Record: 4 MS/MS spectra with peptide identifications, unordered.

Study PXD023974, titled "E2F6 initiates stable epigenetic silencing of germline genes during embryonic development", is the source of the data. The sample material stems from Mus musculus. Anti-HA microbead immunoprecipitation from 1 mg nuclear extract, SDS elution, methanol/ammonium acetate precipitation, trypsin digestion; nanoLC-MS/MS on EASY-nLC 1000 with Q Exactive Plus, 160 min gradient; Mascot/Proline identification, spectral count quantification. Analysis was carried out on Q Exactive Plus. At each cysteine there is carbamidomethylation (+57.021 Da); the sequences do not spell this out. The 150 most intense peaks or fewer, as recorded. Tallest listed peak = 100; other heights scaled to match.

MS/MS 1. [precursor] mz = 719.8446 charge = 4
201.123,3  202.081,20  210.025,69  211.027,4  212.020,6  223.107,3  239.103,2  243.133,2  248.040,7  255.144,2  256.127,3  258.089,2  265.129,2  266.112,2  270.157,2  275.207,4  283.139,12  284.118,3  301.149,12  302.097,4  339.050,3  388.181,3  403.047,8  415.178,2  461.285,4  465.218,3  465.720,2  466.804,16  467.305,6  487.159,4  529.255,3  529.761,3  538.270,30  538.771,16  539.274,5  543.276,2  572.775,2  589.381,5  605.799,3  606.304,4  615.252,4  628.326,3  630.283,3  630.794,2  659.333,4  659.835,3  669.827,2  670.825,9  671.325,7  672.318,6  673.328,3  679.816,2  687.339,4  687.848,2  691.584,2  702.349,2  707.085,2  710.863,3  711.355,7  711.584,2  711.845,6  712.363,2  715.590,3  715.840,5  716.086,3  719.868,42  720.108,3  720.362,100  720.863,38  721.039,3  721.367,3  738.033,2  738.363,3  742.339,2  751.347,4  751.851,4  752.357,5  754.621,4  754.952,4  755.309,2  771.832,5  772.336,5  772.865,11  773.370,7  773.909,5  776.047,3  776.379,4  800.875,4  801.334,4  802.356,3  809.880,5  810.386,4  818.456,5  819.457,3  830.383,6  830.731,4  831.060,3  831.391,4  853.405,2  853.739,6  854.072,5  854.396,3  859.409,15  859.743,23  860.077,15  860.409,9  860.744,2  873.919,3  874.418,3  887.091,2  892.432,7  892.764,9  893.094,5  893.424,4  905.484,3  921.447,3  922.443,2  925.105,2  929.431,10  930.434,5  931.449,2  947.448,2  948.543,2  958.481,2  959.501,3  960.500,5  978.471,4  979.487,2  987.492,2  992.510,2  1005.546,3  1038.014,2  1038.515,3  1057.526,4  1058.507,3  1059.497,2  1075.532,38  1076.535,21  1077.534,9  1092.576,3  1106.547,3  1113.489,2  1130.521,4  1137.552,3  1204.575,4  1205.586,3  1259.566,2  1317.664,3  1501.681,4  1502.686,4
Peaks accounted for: {"275.207": "y_2 +KK", "461.285": "y_3 +W", "589.381": "y_4 +K", "818.456": "y_6 +ND", "978.471": "y_7 +C", "1075.532": "y_8 +P", "538.270": "y_8++", "1204.575": "y_9 +E", "1317.664": "y_10 +L", "659.333": "y_10++", "752.357": "y_12++ +AD", "809.880": "y_13++ +D", "873.919": "y_14++ +K", "987.492": "y_16++ +NI", "1038.014": "y_17++ +T", "1106.547": "y_18++ +H", "738.033": "y_18+++", "776.047": "y_19+++ +N", "859.409": "y_21+++ +SY", "892.432": "y_22+++ +V", "921.447": "y_23+++ +S", "202.081": "b_2 +NS", "301.149": "b_3 +V", "388.181": "b_4 +S", "802.356": "b_7 +YNH", "1130.521": "b_10 +TNI", "1057.526": "y_8-H2O", "1058.507": "y_8-NH3", "529.255": "y_8-H2O++", "529.761": "y_8-NH3++", "800.875": "y_13-H2O++", "283.139": "b_3-H2O", "284.118": "b_3-NH3", "1113.489": "b_10-NH3", "771.832": "b_14-NH3++", "715.590": "prec-NH3++++", "243.133": "internal LE", "258.089": "internal PC", "302.097": "internal DAD", "415.178": "internal YNH", "487.159": "internal PCND", "615.252": "internal PCNDK", "801.334": "internal PCNDKW", "538.771": "y_8++ isotope", "539.274": "y_8++ 2nd isotope", "659.835": "y_10++ isotope", "715.840": "prec-NH3++++ isotope", "716.086": "prec-NH3++++ 2nd isotope", "738.363": "y_18+++ isotope", "772.336": "b_14-NH3++ isotope", "776.379": "y_19+++ isotope", "810.386": "y_13++ isotope", "819.457": "y_6 isotope", "859.743": "y_21+++ isotope", "860.077": "y_21+++ 2nd isotope", "860.409": "y_21+++ 3rd isotope", "874.418": "y_14++ isotope", "892.764": "y_22+++ isotope", "893.094": "y_22+++ 2nd isotope", "893.424": "y_22+++ 3rd isotope", "979.487": "y_7 isotope", "1038.515": "y_17++ isotope", "1059.497": "y_8-NH3 isotope", "1076.535": "y_8 isotope", "1077.534": "y_8 2nd isotope", "1205.586": "y_9 isotope"}
Match: NSVSYNHTNIKDADLEPCNDKWKK
Match confidence: very strong
Alternatives: none
Modified residues: only the fixed ones; Share of listed intensity explained: 43%; Order taken from the database: N9-I10, A13-D14, N19-D20

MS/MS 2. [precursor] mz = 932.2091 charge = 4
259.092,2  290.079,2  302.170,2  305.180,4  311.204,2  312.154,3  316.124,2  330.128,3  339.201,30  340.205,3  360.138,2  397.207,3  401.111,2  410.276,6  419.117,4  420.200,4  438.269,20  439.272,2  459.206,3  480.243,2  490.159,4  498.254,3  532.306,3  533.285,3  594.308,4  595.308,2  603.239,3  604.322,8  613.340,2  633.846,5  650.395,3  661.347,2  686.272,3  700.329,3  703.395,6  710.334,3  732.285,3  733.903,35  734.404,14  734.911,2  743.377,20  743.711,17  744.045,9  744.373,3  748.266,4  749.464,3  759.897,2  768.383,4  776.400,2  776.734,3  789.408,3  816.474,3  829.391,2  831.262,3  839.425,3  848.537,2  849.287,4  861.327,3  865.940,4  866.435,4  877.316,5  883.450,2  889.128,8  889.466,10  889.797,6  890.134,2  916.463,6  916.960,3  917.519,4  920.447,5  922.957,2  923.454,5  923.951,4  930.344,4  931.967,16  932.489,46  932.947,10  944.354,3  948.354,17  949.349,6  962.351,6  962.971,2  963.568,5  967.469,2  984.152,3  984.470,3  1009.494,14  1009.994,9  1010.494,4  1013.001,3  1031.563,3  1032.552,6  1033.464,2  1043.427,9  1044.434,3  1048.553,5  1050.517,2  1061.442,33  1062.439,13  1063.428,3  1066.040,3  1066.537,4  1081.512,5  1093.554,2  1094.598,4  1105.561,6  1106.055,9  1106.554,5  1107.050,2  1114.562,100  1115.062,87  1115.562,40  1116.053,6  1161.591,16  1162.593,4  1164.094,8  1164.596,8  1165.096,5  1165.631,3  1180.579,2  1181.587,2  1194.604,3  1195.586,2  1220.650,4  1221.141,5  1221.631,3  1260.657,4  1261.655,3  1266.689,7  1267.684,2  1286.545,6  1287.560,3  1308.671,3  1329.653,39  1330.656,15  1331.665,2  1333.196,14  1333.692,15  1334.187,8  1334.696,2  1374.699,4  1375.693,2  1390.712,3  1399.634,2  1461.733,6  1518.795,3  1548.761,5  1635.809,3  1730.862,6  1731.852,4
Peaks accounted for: {"305.180": "y_3 +TGK", "532.306": "y_5 +NI", "661.347": "y_6 +E", "789.408": "y_7 +Q", "920.447": "y_8 +M", "1048.553": "y_9 +K", "1390.712": "y_12 +ENV", "1518.795": "y_13 +K", "759.897": "y_13++", "1730.862": "y_15 +PD", "865.940": "y_15++", "916.463": "y_16++ +T", "1009.494": "y_18++ +GE", "1066.040": "y_19++ +I", "1114.562": "y_20++ +P", "743.377": "y_20+++", "1164.094": "y_21++ +V", "776.400": "y_21+++", "1220.650": "y_22++ +L", "1333.196": "y_24++ +PQ", "889.128": "y_24+++", "459.206": "b_4", "877.316": "b_7 +CEE", "948.354": "b_8 +A", "1061.442": "b_9 +I", "1286.545": "b_11 +PQ", "1399.634": "b_12 +L", "1105.561": "y_20-H2O++", "1106.055": "y_20-NH3++", "312.154": "b_3-H2O", "930.344": "b_8-H2O", "1043.427": "b_9-H2O", "302.170": "a_3", "259.092": "internal EE", "290.079": "internal EC", "330.128": "internal EEA", "339.201": "internal IPQ", "360.138": "internal TEE", "397.207": "internal PIGE", "401.111": "internal EEC-H2O", "419.117": "internal EEC", "438.269": "internal PQLV", "490.159": "internal CEEA", "498.254": "internal PIGET", "595.308": "internal PIGETP", "340.205": "internal IPQ isotope", "439.272": "internal PQLV isotope", "743.711": "y_20+++ isotope", "744.045": "y_20+++ 2nd isotope", "744.373": "y_20+++ 3rd isotope", "776.734": "y_21+++ isotope", "866.435": "y_15++ isotope", "889.466": "y_24+++ isotope", "889.797": "y_24+++ 2nd isotope", "890.134": "y_24+++ 3rd isotope", "916.960": "y_16++ isotope", "949.349": "b_8 isotope", "1009.994": "y_18++ isotope", "1010.494": "y_18++ 2nd isotope", "1044.434": "b_9-H2O isotope", "1062.439": "b_9 isotope", "1063.428": "b_9 2nd isotope", "1066.537": "y_19++ isotope", "1106.554": "y_20-NH3++ isotope", "1107.050": "y_20-NH3++ 2nd isotope", "1115.062": "y_20++ isotope", "1115.562": "y_20++ 2nd isotope", "1116.053": "y_20++ 3rd isotope", "1164.596": "y_21++ isotope", "1165.096": "y_21++ 2nd isotope", "1221.141": "y_22++ isotope", "1221.631": "y_22++ 2nd isotope", "1287.560": "b_11 isotope", "1333.692": "y_24++ isotope", "1334.187": "y_24++ 2nd isotope", "1334.696": "y_24++ 3rd isotope", "1731.852": "y_15 isotope"}
Match: VTEECEEAIPQLVPIGETPDKENVKMQENITGK
Match confidence: very strong
Alternatives: none
Modified residues: only the fixed ones; Share of listed intensity explained: 63%; Order taken from the database: V1-E4, C5-E7, P10-Q11, G16-E17, P19-D20, E22-V24, N29-I30, T31-K33

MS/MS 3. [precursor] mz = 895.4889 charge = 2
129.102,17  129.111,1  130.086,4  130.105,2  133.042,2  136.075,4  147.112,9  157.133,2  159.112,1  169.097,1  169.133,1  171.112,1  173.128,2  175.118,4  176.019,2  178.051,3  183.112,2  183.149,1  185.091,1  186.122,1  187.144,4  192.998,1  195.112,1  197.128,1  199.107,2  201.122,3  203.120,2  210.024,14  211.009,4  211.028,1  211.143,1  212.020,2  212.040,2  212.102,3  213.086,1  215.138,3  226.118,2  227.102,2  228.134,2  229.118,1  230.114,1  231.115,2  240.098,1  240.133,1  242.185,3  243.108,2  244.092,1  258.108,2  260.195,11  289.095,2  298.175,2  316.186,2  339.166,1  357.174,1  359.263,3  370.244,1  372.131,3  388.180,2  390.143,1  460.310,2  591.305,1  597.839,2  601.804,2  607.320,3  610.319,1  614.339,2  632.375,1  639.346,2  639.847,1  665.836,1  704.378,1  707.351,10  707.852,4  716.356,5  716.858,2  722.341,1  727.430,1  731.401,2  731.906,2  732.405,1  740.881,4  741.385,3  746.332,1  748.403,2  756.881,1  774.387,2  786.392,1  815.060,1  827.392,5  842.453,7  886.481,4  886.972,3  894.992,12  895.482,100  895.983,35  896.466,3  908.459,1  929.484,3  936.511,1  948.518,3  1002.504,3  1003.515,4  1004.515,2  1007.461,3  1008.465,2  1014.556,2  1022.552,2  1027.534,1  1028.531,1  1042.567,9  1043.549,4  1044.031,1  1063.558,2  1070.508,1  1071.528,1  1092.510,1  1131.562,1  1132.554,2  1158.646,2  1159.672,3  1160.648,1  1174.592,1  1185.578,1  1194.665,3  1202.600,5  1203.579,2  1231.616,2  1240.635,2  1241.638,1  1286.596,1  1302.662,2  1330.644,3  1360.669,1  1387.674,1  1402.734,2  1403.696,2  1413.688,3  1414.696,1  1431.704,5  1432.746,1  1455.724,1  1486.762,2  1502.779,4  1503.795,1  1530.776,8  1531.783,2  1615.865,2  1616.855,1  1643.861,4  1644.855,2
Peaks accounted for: {"147.112": "y_1 +K", "260.195": "y_2 +L", "359.263": "y_3 +V", "460.310": "y_4 +T", "748.403": "y_6 +CQ", "948.518": "y_8 +SI", "1063.558": "y_9 +D", "231.115": "b_2 +VM", "614.339": "b_5 +INR", "727.430": "b_6 +L", "842.453": "b_7 +D", "929.484": "b_8 +S", "1042.567": "b_9 +I", "1202.600": "b_10 +C", "601.804": "b_10++", "1330.644": "b_11 +Q", "665.836": "b_11++", "1431.704": "b_12 +T", "716.356": "b_12++", "1530.776": "b_13 +V", "1643.861": "b_14 +L", "129.102": "y_1-H2O", "130.086": "y_1-NH3", "242.185": "y_2-H2O", "1185.578": "b_10-NH3", "1413.688": "b_12-H2O", "707.351": "b_12-H2O++", "756.881": "b_13-H2O++", "203.120": "a_2", "1174.592": "a_10", "1302.662": "a_11", "1403.696": "a_12", "1502.779": "a_13", "1615.865": "a_14", "886.481": "prec-H2O++", "886.972": "prec-NH3++", "895.482": "prec++", "173.128": "internal SI-CO", "183.112": "internal SI-H2O", "201.122": "internal SI", "212.102": "internal QT-H2O", "228.134": "internal IN", "229.118": "internal LD", "230.114": "internal QT", "289.095": "internal CQ", "372.131": "internal CQT-H2O", "390.143": "internal CQT", "129.111": "immonium R", "133.042": "immonium C(cam)", "130.105": "y_1-H2O isotope", "707.852": "b_12-H2O++ isotope", "716.858": "b_12++ isotope", "895.983": "prec++ isotope", "1414.696": "b_12-H2O isotope", "1503.795": "a_13 isotope", "1531.783": "b_13 isotope", "1616.855": "a_14 isotope", "1644.855": "b_14 isotope"}
Match: VMINRLDSICQTVLK
Match confidence: very strong
Alternatives: none
Modified residues: only the fixed ones; Share of listed intensity explained: 63%; Order taken from the database: V1-M2, I3-R5

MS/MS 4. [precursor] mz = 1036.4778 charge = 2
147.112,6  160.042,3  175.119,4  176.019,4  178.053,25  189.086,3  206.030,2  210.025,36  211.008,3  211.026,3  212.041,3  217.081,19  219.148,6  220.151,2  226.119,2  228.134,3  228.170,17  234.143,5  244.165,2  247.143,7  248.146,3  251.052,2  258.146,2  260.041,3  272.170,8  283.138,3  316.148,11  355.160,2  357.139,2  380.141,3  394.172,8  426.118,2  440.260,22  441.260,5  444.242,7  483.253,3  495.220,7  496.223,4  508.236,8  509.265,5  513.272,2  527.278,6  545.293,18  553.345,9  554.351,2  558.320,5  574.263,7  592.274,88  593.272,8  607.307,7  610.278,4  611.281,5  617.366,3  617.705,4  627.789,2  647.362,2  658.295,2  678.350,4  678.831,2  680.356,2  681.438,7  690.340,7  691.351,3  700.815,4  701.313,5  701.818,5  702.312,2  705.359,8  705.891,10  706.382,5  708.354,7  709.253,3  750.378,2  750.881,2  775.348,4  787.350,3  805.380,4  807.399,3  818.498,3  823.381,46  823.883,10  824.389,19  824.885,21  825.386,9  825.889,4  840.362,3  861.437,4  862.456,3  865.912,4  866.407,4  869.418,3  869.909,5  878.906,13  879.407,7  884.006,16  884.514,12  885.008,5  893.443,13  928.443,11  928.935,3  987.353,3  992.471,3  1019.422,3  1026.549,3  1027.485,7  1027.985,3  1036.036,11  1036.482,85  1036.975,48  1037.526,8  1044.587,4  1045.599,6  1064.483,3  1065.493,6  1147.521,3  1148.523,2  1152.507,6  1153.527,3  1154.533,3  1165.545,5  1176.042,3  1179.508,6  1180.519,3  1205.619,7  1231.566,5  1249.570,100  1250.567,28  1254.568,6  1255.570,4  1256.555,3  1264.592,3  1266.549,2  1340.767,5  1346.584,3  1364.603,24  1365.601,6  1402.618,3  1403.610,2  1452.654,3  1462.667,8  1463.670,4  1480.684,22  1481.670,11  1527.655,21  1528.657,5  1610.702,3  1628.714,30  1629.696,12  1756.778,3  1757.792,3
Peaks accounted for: {"147.112": "y_1 +K", "234.143": "y_2 +S", "394.172": "y_3 +C", "495.220": "y_4 +T", "592.274": "y_5 +P", "705.359": "y_6 +L", "893.443": "y_8 +ST", "1065.493": "y_10 +GD", "1152.507": "y_11 +S", "1249.570": "y_12 +P", "1364.603": "y_13 +D", "1527.655": "y_14 +Y", "1628.714": "y_15 +T", "1756.778": "y_16 +K", "878.906": "y_16++", "928.443": "y_17++ +V", "217.081": "b_2 +SE", "316.148": "b_3 +V", "444.242": "b_4 +K", "545.293": "b_5 +T", "708.354": "b_6 +Y", "823.381": "b_7 +D", "1064.483": "b_10 +PSG", "1179.508": "b_11 +D", "1266.549": "b_12 +S", "1480.684": "b_14 +TL", "574.263": "y_5-H2O", "1231.566": "y_12-H2O", "1346.584": "y_13-H2O", "1610.702": "y_15-H2O", "869.909": "y_16-H2O++", "527.278": "b_5-H2O", "690.340": "b_6-H2O", "805.380": "b_7-H2O", "1462.667": "b_14-H2O", "189.086": "a_2", "680.356": "a_6", "1027.485": "prec-H2O++", "1036.482": "prec++", "228.170": "internal VK", "357.139": "internal DPSG", "380.141": "internal TYD", "508.236": "internal KTYD", "496.223": "y_4 isotope", "593.272": "y_5 isotope", "691.351": "b_6-H2O isotope", "824.389": "b_7 isotope", "825.386": "b_7 2nd isotope", "879.407": "y_16++ isotope", "928.935": "y_17++ isotope", "1027.985": "prec-H2O++ isotope", "1036.975": "prec++ isotope", "1153.527": "y_11 isotope", "1154.533": "y_11 2nd isotope", "1180.519": "b_11 isotope", "1250.567": "y_12 isotope", "1365.601": "y_13 isotope", "1463.670": "b_14-H2O isotope", "1481.670": "b_14 isotope", "1528.657": "y_14 isotope", "1629.696": "y_15 isotope", "1757.792": "y_16 isotope"}
Match: SEVKTYDPSGDSTLPTCSK
Match confidence: very strong
Alternatives: none
Modified residues: only the fixed ones; Share of listed intensity explained: 65%; Order taken from the database: S1-E2